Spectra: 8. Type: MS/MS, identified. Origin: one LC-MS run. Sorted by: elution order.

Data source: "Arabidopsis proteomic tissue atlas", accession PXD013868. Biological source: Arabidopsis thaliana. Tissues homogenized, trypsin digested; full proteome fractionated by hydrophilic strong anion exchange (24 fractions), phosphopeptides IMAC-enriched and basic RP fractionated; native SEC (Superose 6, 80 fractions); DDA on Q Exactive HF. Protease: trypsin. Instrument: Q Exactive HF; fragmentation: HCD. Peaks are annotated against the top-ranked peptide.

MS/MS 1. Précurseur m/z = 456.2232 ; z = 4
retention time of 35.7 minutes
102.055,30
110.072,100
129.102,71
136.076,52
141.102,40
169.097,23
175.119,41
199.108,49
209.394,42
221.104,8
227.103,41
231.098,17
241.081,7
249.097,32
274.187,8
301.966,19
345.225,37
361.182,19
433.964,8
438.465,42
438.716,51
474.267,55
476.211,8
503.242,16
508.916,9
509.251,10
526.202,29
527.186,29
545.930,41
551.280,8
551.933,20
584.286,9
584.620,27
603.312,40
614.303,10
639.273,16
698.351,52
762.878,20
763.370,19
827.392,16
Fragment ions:
175.119	y1 +R
274.187	y2 +V
345.225	y3 +A
474.267	y4 +E
603.312	y5 +E
698.351	y12++
762.878	y13++ +E
508.916	y13+++
827.392	y14++ +E
551.933	y14+++
584.286	y15+++ +P
438.465	y15++++
169.097	b2 +AP
141.102	a2
199.108	internal PE-CO
227.103	internal PE
102.055	E immonium
110.072	H immonium
438.716	y15++++ isotope
509.251	y13+++ isotope
First choice: APEEGALREEHEEAVR
Confidence: 99%
Close rivals: n/a
Calculated monoisotopic mass: 1820.8653 Da

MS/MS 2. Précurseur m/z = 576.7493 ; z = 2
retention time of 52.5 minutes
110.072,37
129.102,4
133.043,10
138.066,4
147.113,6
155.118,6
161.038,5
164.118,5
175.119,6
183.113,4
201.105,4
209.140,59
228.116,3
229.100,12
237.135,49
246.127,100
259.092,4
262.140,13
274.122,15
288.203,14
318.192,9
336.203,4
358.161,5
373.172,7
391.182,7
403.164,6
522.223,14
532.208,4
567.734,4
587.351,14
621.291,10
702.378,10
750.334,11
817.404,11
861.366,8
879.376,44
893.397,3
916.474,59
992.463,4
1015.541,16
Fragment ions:
147.113	y1 +K
262.140	y2 +D
391.182	y3 +E
522.223	y4 +M
621.291	y5 +V
750.334	y6 +E
879.376	y7 +E
992.463	y8 +I
274.122	b2 +C(cam)I
403.164	b3 +E
532.208	b4 +E
129.102	y1-H2O
373.172	y3-H2O
861.366	y7-H2O
133.043	a1
246.127	a2
259.092	internal EE
358.161	internal EEV
First choice: C(cam)IEEVMEDK
Confidence: 99%
Close rivals: n/a
Calculated monoisotopic mass: 1151.4839 Da
Looks chimeric with: HVVDDGLELR (2+, m/z 576.80): y1 175.119, b2 237.135, y2 288.203, b3 336.203, y5 587.351, y6 702.378, y7 817.404, y8 916.474, y9 1015.541

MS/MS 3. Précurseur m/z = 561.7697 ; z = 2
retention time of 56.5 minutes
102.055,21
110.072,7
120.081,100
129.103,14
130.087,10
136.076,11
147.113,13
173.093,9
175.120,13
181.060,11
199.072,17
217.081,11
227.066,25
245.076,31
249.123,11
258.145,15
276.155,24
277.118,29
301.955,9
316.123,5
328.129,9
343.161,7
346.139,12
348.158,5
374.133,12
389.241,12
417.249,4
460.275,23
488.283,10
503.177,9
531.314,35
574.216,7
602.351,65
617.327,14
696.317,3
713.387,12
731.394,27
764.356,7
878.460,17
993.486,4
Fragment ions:
147.113	y1 +K
276.155	y2 +E
389.241	y3 +I
460.275	y4 +A
531.314	y5 +A
602.351	y6 +A
731.394	y7 +E
878.460	y8 +F
993.486	y9 +D
245.076	b2 +ED
129.103	y1-H2O
130.087	y1-NH3
258.145	y2-H2O
713.387	y7-H2O
227.066	b2-H2O
374.133	b3-H2O
503.177	b4-H2O
574.216	b5-H2O
102.055	a1
217.081	a2
249.123	internal FE-CO
277.118	internal FE
343.161	internal EAAA
348.158	internal FEA
120.081	F immonium
First choice: EDFEAAAIEK
Confidence: 99%
Close rivals: n/a
Calculated monoisotopic mass: 1121.5241 Da

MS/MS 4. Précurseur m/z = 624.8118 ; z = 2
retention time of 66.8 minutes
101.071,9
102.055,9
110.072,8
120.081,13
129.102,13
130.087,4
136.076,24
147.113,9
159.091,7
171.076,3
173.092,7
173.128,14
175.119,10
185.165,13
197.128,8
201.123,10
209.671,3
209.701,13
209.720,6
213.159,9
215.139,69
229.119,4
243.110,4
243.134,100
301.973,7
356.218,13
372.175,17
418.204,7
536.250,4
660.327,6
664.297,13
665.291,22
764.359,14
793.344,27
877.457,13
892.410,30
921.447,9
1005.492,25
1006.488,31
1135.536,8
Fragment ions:
175.119	y1 +R
536.250	y4 +ETM
665.291	y5 +E
764.359	y6 +V
1006.488	y8 +EL
1135.536	y9 +E
243.134	b2 +IE
372.175	b3 +E
215.139	a2
185.165	internal LV-CO
201.123	internal VE-CO
213.159	internal LV
229.119	internal VE
102.055	E immonium
First choice: IEELVEETMR
Confidence: 99%
Close rivals: n/a
Calculated monoisotopic mass: 1247.6068 Da

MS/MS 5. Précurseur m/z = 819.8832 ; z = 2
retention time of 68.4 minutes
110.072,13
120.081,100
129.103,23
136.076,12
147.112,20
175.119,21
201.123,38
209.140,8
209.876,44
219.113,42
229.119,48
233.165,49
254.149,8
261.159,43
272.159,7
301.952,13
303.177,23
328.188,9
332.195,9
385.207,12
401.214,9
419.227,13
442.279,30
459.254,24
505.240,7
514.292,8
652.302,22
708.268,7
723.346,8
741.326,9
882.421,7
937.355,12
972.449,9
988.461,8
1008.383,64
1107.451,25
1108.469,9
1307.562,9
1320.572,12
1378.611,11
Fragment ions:
175.119	y1 +R
708.268	y6
937.355	y8 +ND
1008.383	y9 +A
1107.451	y10 +V
1307.562	y12 +SL
1378.611	y13 +A
261.159	b2 +FI
332.195	b3 +A
419.227	b4 +S
401.214	b4-H2O
233.165	a2
201.123	internal SL
254.149	internal IAS-H2O
272.159	internal IAS
120.081	F immonium
First choice: FIASLVANDDESSDR
Confidence: 99%
Close rivals: n/a
Calculated monoisotopic mass: 1637.7533 Da

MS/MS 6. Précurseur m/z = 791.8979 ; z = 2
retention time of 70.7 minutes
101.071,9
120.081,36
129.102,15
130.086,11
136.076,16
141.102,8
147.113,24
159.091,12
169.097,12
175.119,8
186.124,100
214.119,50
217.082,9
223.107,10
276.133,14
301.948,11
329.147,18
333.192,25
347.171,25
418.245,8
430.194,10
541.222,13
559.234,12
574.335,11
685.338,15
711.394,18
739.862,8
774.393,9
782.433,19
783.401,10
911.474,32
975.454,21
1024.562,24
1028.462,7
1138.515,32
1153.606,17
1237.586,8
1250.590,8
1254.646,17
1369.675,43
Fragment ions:
147.113	y1 +K
333.192	y2 +W
574.335	y4 +QL
711.394	y5 +H
782.433	y6 +A
911.474	y7 +E
1024.562	y8 +I
1153.606	y9 +E
1254.646	y10 +T
1369.675	y11 +D
685.338	y11++
214.119	b2 +NV
329.147	b3 +D
430.194	b4 +T
559.234	b5 +E
1250.590	b11
129.102	y1-H2O
130.086	y1-NH3
541.222	b5-H2O
186.124	a2
217.082	internal DT
101.071	Q immonium
159.091	W immonium
First choice: NVDTEIEAHQLWK
Confidence: 99%
Close rivals: n/a
Calculated monoisotopic mass: 1581.7787 Da
Looks chimeric with: AGFAVYGIDYEGHGK (2+, m/z 792.38): b3 276.133, b4 347.171, y9 975.454, y10 1138.515, y11 1237.586

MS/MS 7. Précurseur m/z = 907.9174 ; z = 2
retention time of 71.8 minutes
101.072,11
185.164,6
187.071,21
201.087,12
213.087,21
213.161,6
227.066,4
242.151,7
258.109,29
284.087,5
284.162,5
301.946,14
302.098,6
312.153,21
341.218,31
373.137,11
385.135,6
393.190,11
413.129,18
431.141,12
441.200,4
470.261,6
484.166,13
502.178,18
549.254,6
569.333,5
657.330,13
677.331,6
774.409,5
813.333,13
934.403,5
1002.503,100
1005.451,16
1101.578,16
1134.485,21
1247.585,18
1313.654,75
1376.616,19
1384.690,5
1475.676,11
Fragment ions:
393.190	y3 +MSR
1002.503	y9
1101.578	y10 +V
1313.654	y12 +PD
657.330	y12++
1384.690	y13 +A
302.098	b3 +EDG
431.141	b4 +E
502.178	b5 +A
813.333	b8 +PDV
227.066	b2-H2O
284.087	b3-H2O
413.129	b4-H2O
484.166	b5-H2O
1005.451	b10-H2O
187.071	internal GE
201.087	internal EA
213.087	internal PD
258.109	internal GEA
373.137	internal DGEA
First choice: EDGEAPDVPLDNAVMSR
Confidence: 90%
Close rivals: n/a
Calculated monoisotopic mass: 1813.8152 Da
Looks chimeric with: VLQVEIEAEQQGTEDK (2+, m/z 908.45): b2 213.161, b3 341.218, y5 549.254, b5 569.333, y10 1134.485, y12 1376.616

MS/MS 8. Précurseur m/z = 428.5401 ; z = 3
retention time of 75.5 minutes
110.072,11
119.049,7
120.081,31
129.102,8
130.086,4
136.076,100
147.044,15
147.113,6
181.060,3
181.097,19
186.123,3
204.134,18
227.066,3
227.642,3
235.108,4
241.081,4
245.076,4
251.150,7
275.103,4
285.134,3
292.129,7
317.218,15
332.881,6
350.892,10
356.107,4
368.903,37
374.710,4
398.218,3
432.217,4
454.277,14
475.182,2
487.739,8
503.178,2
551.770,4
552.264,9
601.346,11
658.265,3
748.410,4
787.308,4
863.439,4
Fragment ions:
147.113	y1 +K
204.134	y2 +G
317.218	y3 +L
454.277	y4 +H
227.642	y4++
601.346	y5 +F
748.410	y6 +F
374.710	y6++
863.439	y7 +D
292.129	b2 +YQ
129.102	y1-H2O
130.086	y1-NH3
186.123	y2-H2O
487.739	y8-H2O++
551.770	y9-H2O++
552.264	y9-NH3++
275.103	b2-NH3
227.066	internal ED-H2O
245.076	internal ED
251.150	internal HL
285.134	internal FH
398.218	internal FHL
110.072	H immonium
120.081	F immonium
136.076	Y immonium
First choice: YQEDFFHLGK
Confidence: 99%
Close rivals: n/a
Calculated monoisotopic mass: 1282.5982 Da